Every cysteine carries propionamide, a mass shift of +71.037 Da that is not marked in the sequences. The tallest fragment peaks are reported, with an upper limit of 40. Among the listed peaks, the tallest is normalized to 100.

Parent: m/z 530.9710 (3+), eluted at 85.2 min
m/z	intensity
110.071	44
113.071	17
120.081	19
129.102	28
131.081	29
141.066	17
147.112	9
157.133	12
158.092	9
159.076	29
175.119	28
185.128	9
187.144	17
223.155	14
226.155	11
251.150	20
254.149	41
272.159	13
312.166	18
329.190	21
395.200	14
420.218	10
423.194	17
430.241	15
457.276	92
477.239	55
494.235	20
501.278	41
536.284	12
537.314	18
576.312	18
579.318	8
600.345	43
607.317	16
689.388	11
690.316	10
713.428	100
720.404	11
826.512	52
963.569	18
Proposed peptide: GTLAN[+0.9840]GIHILVATPGR (good)
Formula: C70H119N21O21 | Calculated mass: 1589.8889 Da | Mass error: +1.4 ppm | Explained intensity: 60% | Order taken from the database: G1-T2, A4-I7, P14-G15
Peak identities:
713.43 y7
826.51 y8
110.07 imm. H
600.35 y6
501.28 y5
254.15 b3-18
131.08 a2
159.08 b2
175.12 y1
329.19 y3
251.15 int IH
963.57 y9
312.17 y3-17
141.07 b2-18
423.19 int N[+0.9840]GIH
430.24 y4
223.16 int IH-28
272.16 b3
157.13 int LA-28
185.13 int LA
158.09 y1-17

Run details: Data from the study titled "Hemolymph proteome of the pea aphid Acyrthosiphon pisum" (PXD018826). Origin (species): Acyrthosiphon pisum. The sample: strain: LL01; material: hemolymph; extract: hemolymph supernatant, 2D gel spot, trypsin digest; fraction: 2D gel spot 7. Digest: trypsin. Recorded on Q Exactive.